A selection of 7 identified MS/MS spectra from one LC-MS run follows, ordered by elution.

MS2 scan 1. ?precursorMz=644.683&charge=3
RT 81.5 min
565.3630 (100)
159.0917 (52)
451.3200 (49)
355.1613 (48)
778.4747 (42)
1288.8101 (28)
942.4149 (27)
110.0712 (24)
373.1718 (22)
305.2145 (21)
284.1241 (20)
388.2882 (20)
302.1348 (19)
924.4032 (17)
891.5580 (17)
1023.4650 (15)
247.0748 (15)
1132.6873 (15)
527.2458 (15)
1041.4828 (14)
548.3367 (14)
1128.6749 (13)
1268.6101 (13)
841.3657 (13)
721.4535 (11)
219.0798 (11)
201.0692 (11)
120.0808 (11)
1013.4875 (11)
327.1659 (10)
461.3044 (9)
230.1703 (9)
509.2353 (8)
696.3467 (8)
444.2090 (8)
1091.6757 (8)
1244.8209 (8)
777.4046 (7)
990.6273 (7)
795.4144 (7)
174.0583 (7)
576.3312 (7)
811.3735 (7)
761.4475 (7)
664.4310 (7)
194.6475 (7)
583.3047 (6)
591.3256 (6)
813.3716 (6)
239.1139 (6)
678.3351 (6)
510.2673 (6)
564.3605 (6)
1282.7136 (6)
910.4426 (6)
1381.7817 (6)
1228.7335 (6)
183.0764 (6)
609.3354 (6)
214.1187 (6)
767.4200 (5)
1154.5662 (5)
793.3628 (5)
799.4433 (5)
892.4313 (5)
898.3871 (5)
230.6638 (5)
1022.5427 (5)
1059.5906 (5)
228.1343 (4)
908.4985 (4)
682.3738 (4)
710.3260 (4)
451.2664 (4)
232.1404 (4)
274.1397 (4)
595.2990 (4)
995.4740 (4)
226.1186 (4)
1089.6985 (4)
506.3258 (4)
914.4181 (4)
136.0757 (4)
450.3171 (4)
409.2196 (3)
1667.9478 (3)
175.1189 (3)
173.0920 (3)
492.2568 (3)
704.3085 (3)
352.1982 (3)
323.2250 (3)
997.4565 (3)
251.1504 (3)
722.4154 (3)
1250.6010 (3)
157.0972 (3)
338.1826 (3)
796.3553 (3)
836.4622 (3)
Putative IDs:
#1 MDWGTLHTVIGGVNK(+304.21), 0.99
Modified residues: a TMTpro tag on K15
Monoisotopic mass: 1931.0260 Da
Precursor neutral mass: 1931.027 Da
Explained peaks: [(110.0712, "immonium H"), (157.0972, "int(GV)"), (159.0917, "immonium W"), (214.1187, "int(VN)"), (219.0798, "a2+"), (228.1343, "int(IGG)"), (239.1139, "int(HT)"), (247.0748, "b2+"), (251.1504, "int(LH)"), (305.2145, "whole tag"), (338.1826, "int(HTV)"), (352.1982, "int(TLH)"), (409.2196, "int(GTLH)"), (451.2664, "int(LHTV)"), (451.3200, "y1+"), (548.3367, "y2-NH3+"), (565.3630, "y2+"), (664.4310, "y3+"), (704.3085, "b6+"), (721.4535, "y4+"), (761.4475, "y5-NH3+"), (778.4747, "y5+"), (813.3716, "a7+"), (841.3657, "b7+"), (891.5580, "y6+"), (914.4181, "a8+"), (924.4032, "b8-H2O+"), (942.4149, "b8+"), (990.6273, "y7+"), (1013.4875, "a9+"), (1023.4650, "b9-H2O+"), (1041.4828, "b9+"), (1091.6757, "y8+"), (1154.5662, "b10+"), (1228.7335, "y9+"), (1250.6010, "b12-H2O+"), (1268.6101, "b12+"), (1667.9478, "y13-H2O+")]

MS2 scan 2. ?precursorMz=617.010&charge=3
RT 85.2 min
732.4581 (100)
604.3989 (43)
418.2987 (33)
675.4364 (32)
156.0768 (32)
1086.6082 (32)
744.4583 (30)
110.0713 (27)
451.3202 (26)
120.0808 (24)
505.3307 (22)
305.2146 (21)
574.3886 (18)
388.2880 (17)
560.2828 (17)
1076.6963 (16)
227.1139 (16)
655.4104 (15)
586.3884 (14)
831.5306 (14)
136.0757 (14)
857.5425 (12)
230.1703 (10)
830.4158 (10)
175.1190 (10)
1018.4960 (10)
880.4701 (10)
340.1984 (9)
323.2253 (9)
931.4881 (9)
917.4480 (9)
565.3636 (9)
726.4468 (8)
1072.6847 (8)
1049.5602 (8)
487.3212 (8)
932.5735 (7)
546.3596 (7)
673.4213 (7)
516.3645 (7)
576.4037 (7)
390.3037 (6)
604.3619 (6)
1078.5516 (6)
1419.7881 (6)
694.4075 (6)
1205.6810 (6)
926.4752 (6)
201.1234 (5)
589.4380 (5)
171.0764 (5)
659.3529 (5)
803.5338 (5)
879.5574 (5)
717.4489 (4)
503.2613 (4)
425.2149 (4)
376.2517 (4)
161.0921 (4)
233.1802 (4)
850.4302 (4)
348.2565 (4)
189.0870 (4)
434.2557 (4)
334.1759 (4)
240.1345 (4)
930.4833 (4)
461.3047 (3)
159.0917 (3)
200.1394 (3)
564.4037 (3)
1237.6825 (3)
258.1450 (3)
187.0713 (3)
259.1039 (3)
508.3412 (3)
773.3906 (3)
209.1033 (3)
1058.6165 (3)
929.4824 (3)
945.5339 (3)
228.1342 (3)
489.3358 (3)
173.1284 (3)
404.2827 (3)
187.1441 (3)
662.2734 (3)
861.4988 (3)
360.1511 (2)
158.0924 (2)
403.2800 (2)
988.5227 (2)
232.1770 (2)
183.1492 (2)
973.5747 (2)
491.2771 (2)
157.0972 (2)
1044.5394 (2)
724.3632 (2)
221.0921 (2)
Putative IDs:
#1 (+304.21)-ISVAGVTSGNVGYLAH, 0.99
Modified residues: a TMTpro tag on the N-terminus
Monoisotopic mass: 1848.0066 Da
Precursor neutral mass: 1848.008 Da
Explained peaks: [(110.0713, "immonium H"), (136.0757, "immonium Y"), (156.0768, "y1+"), (157.0972, "int(GV)"), (161.0921, "int(TS-CO)"), (171.0764, "int(TS-H2O)"), (173.1284, "int(VT-CO)"), (189.0870, "int(TS)"), (201.1234, "int(VT)"), (209.1033, "y2-H2O+"), (221.0921, "int(GY)"), (227.1139, "y2+"), (228.1342, "int(VAG)"), (240.1345, "int(SVA-H2O)"), (258.1450, "int(SVA)"), (259.1039, "int(SGN)"), (305.2146, "whole tag"), (334.1759, "int(GYL)"), (340.1984, "y3+"), (360.1511, "int(TSGN)"), (390.3037, "a1+"), (418.2987, "b1+"), (487.3212, "b2-H2O+"), (503.2613, "y4+"), (505.3307, "b2+"), (560.2828, "y5+"), (576.4037, "a3+"), (586.3884, "b3-H2O+"), (604.3989, "b3+"), (659.3529, "y6+"), (675.4364, "b4+"), (732.4581, "b5+"), (773.3906, "y7+"), (803.5338, "a6+"), (830.4158, "y8+"), (831.5306, "b6+"), (917.4480, "y9+"), (932.5735, "b7+"), (1018.4960, "y10+"), (1058.6165, "b9-H2O+")]

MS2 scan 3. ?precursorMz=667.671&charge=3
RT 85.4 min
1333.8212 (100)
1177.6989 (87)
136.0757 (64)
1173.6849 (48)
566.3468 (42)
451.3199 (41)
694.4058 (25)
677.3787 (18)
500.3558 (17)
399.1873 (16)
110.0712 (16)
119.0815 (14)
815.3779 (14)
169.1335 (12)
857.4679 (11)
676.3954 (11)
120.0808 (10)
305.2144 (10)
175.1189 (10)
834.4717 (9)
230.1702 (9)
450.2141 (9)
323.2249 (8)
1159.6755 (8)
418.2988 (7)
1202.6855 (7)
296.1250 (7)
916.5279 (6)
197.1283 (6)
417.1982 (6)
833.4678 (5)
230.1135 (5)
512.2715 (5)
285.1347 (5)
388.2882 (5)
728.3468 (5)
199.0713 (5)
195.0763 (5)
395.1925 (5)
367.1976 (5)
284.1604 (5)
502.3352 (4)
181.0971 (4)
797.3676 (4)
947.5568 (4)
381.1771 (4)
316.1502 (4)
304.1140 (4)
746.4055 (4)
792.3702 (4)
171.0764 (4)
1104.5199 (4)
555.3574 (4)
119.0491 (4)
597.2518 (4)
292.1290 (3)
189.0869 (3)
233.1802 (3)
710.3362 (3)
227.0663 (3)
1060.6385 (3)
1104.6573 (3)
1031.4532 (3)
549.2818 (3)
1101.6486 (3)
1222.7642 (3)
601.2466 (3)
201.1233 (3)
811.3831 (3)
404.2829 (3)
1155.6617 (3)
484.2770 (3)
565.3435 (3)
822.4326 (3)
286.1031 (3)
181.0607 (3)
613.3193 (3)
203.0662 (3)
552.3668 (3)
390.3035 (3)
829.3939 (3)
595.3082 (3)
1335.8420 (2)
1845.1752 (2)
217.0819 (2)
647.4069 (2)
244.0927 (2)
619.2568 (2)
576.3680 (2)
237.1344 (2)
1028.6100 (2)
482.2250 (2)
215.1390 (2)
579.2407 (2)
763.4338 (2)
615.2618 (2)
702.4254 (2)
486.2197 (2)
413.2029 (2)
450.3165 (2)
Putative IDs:
#1 ESPVSDLTSDLYQDK(+304.21), 0.99
Modified residues: a TMTpro tag on K15
Monoisotopic mass: 1999.9911 Da
Precursor neutral mass: 1999.991 Da
Explained peaks: [(136.0757, "immonium Y"), (189.0869, "a2+"), (199.0713, "b2-H2O+"), (217.0819, "b2+"), (284.1604, "int(SPV)"), (286.1031, "int(TSD-H2O)"), (296.1250, "b3-H2O+"), (304.1140, "int(TSD)"), (305.2144, "whole tag"), (316.1502, "int(SDL)"), (395.1925, "b4-H2O+"), (399.1873, "int(PVSD)"), (413.2029, "b4+"), (417.1982, "int(SDLT)"), (451.3199, "y1+"), (482.2250, "b5-H2O+"), (512.2715, "int(PVSDL)"), (566.3468, "y2+"), (597.2518, "b6-H2O+"), (613.3193, "int(PVSDLT)"), (615.2618, "b6+"), (676.3954, "y3-H2O+"), (677.3787, "y3-NH3+"), (694.4058, "y3+"), (710.3362, "b7-H2O+"), (728.3468, "b7+"), (811.3831, "b8-H2O+"), (829.3939, "b8+"), (857.4679, "y4+"), (1031.4532, "b10+")]

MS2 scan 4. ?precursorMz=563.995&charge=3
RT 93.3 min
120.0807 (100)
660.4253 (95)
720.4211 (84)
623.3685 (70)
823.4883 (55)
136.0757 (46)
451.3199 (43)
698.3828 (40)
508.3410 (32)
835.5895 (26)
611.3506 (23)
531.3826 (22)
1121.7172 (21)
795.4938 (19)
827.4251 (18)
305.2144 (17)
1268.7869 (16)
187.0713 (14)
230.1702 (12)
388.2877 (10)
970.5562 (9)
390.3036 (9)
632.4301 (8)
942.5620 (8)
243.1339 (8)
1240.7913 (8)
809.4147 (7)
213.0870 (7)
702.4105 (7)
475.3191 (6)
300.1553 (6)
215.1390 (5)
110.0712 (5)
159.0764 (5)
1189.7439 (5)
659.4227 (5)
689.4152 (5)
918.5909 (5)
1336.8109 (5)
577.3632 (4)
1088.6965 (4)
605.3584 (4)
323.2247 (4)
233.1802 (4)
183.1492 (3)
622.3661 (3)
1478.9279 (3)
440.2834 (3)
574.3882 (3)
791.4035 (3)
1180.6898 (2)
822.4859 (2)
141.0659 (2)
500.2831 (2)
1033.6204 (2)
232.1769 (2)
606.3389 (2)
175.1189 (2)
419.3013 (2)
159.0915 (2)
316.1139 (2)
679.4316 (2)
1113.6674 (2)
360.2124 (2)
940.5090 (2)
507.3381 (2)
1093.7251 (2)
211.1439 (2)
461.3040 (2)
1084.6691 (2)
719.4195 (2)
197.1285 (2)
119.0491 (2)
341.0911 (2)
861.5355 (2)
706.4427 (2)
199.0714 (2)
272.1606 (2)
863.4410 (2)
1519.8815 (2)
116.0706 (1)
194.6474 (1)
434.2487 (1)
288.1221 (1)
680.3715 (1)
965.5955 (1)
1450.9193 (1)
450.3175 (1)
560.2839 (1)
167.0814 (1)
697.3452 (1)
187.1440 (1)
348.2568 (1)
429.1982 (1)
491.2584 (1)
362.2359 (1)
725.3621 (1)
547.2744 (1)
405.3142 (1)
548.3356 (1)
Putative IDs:
#1 (+304.21)-ILEYFPN(+0.98)GK(+304.21), 0.99
Modified residues: a TMTpro tag on the N-terminus, deamidation on N7 and a TMTpro tag on K9
Monoisotopic mass: 1688.9635 Da
Precursor neutral mass: 1688.963 Da
Explained peaks: [(120.0807, "immonium F"), (136.0757, "immonium Y"), (213.0870, "int(PN(+0.98))"), (215.1390, "int(LE-CO)"), (243.1339, "int(LE)"), (305.2144, "whole tag"), (390.3036, "a1+"), (434.2487, "y5++"), (451.3199, "y1+"), (508.3410, "y2+"), (531.3826, "b2+"), (605.3584, "y3-H2O+"), (606.3389, "y3-NH3+"), (623.3685, "y3+"), (632.4301, "a3+"), (660.4253, "b3+"), (702.4105, "y4-H2O+"), (720.4211, "y4+"), (795.4938, "a4+"), (823.4883, "b4+"), (942.5620, "a5+"), (970.5562, "b5+")]

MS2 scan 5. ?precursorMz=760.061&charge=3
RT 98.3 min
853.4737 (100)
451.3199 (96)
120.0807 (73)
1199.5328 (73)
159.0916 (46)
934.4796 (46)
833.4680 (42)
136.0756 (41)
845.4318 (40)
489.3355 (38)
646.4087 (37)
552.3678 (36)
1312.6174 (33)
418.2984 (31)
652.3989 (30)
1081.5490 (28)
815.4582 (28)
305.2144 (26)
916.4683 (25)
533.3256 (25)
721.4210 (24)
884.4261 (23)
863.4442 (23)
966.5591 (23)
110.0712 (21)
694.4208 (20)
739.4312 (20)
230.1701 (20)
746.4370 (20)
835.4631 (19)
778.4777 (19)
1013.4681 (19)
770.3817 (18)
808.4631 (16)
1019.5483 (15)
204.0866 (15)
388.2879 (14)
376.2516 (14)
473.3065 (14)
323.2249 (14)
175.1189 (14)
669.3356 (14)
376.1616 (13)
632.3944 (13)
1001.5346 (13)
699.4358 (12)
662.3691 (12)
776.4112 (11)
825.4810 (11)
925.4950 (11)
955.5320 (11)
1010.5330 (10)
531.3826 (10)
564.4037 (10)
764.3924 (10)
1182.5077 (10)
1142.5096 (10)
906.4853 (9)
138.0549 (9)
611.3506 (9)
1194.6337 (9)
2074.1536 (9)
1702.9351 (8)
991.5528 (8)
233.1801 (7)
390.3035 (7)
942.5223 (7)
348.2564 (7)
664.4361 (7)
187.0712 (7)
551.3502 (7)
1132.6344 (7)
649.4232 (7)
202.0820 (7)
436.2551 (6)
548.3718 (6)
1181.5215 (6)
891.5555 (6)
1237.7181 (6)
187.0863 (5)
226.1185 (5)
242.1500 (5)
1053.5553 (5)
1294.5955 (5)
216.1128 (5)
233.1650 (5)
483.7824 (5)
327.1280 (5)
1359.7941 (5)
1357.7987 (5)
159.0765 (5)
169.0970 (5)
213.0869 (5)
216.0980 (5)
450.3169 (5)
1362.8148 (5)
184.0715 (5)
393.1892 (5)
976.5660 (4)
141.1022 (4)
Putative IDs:
#1 (+304.21)-ALYSNILGEENTYLW(+31.99)R, 0.90
Modified residues: a TMTpro tag on the N-terminus and dioxidation on W15
Monoisotopic mass: 2277.1602 Da
Precursor neutral mass: 2277.161 Da
Explained peaks: [(136.0756, "immonium Y"), (159.0916, "immonium W"), (175.1189, "y1+"), (305.2144, "whole tag"), (348.2564, "a1+"), (376.1616, "y2-NH3+"), (376.2516, "b1+"), (393.1892, "y2+"), (489.3355, "b2+"), (652.3989, "b3+"), (669.3356, "y4+"), (721.4210, "b4-H2O+"), (739.4312, "b4+"), (770.3817, "y5+"), (825.4810, "a5+"), (835.4631, "b5-H2O+"), (853.4737, "b5+"), (884.4261, "y6+"), (966.5591, "b6+"), (1013.4681, "y7+"), (1142.5096, "y8+"), (1181.5215, "y9-H2O+"), (1182.5077, "y9-NH3+"), (1199.5328, "y9+"), (1294.5955, "y10-H2O+"), (1312.6174, "y10+")]

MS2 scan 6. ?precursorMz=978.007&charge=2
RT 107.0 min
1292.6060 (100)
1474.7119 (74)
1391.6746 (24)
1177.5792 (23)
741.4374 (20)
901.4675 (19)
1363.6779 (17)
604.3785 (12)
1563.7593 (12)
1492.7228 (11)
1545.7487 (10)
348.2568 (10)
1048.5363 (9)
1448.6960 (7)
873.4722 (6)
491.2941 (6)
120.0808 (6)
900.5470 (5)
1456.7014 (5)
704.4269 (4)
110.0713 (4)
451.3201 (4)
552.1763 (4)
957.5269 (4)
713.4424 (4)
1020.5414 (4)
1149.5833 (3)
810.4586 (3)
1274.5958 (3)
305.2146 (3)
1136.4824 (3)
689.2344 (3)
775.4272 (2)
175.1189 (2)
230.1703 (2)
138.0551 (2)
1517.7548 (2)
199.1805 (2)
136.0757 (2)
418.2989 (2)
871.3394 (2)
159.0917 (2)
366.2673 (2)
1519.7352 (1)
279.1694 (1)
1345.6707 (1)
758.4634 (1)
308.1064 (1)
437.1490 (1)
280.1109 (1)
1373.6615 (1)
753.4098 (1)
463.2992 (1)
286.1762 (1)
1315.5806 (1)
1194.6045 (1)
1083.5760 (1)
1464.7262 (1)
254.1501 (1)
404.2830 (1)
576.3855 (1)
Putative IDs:
#1 (+304.21)-WIHC(+57.02)FEDVTAIIF, 0.99
Modified residues: a TMTpro tag on the N-terminus and carbamidomethylation on C4
Monoisotopic mass: 1953.9983 Da
Precursor neutral mass: 1953.999 Da
Explained peaks: [(110.0713, "immonium H"), (120.0808, "immonium F"), (159.0917, "immonium W"), (279.1694, "y2+"), (280.1109, "int(C(+57.02)F-CO)"), (286.1762, "int(TAI)"), (305.2146, "whole tag"), (308.1064, "int(C(+57.02)F)"), (437.1490, "int(C(+57.02)FE)"), (491.2941, "b1+"), (552.1763, "int(C(+57.02)FED)"), (576.3855, "a2+"), (604.3785, "b2+"), (713.4424, "a3+"), (741.4374, "b3+"), (873.4722, "a4+"), (901.4675, "b4+"), (1020.5414, "a5+"), (1048.5363, "b5+"), (1149.5833, "a6+"), (1177.5792, "b6+"), (1274.5958, "b7-H2O+"), (1292.6060, "b7+"), (1363.6779, "a8+"), (1373.6615, "b8-H2O+"), (1391.6746, "b8+"), (1464.7262, "y12+"), (1474.7119, "b9-H2O+"), (1492.7228, "b9+"), (1545.7487, "b10-H2O+"), (1563.7593, "b10+")]

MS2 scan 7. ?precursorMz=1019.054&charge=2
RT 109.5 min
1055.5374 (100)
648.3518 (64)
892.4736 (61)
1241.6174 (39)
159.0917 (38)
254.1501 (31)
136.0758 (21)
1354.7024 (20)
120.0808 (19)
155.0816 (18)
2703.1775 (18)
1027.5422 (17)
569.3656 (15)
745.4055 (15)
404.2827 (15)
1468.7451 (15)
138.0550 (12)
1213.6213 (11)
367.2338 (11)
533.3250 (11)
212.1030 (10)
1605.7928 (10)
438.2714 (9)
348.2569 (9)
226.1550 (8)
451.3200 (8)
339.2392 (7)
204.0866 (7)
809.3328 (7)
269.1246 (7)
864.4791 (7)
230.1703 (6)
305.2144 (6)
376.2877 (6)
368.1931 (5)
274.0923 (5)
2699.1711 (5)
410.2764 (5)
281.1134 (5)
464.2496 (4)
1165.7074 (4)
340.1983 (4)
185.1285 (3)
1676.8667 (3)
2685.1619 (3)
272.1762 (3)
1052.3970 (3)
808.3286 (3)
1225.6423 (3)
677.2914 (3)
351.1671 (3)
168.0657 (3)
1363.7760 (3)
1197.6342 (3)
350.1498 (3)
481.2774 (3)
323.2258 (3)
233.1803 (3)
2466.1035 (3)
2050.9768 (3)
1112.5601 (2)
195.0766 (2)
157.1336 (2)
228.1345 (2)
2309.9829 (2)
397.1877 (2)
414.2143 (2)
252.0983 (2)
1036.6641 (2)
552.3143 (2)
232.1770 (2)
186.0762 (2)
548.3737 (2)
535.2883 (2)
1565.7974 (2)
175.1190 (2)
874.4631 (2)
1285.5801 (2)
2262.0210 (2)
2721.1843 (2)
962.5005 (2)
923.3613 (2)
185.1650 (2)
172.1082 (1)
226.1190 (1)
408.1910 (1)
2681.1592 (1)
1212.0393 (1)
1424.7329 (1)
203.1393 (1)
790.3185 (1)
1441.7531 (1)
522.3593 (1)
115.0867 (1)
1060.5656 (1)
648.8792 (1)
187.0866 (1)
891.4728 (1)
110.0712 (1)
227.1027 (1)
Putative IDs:
#1 (+304.21)-VEDPFYWINPGVLAL, 0.99
Modified residues: a TMTpro tag on the N-terminus
Monoisotopic mass: 2036.0944 Da
Precursor neutral mass: 2036.093 Da
Explained peaks: [(120.0808, "immonium F"), (136.0758, "immonium Y"), (155.0816, "int(PG)"), (159.0917, "immonium W"), (185.1285, "y2-H2O+"), (203.1393, "y2+"), (212.1030, "int(NP)"), (228.1345, "int(IN)"), (254.1501, "int(PGV)"), (269.1246, "int(NPG)"), (305.2144, "whole tag"), (350.1498, "int(YW)"), (367.2338, "int(PGVL)"), (368.1931, "int(NPGV)"), (376.2877, "a1+"), (404.2827, "b1+"), (408.1910, "int(PFY)"), (414.2143, "int(WIN)"), (438.2714, "int(PGVLA)"), (533.3250, "b2+"), (569.3656, "y6+"), (648.3518, "b3+"), (745.4055, "b4+"), (864.4791, "a5+"), (874.4631, "b5-H2O+"), (892.4736, "b5+"), (1027.5422, "a6+"), (1055.5374, "b6+"), (1213.6213, "a7+"), (1241.6174, "b7+"), (1354.7024, "b8+"), (1468.7451, "b9+"), (1565.7974, "b10+"), (1605.7928, "b11-NH3+")]

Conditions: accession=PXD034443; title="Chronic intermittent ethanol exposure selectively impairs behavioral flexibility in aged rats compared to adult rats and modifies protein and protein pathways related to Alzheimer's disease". The material is from Rattus norvegicus. Sample conditions: material: hippocampus; time: young adult (8 weeks old at start); tmt mix: ethanol gavage and water gavage rats; fraction: 9. Digestion protease: trypsin. MS/MS acquired on Q Exactive HF.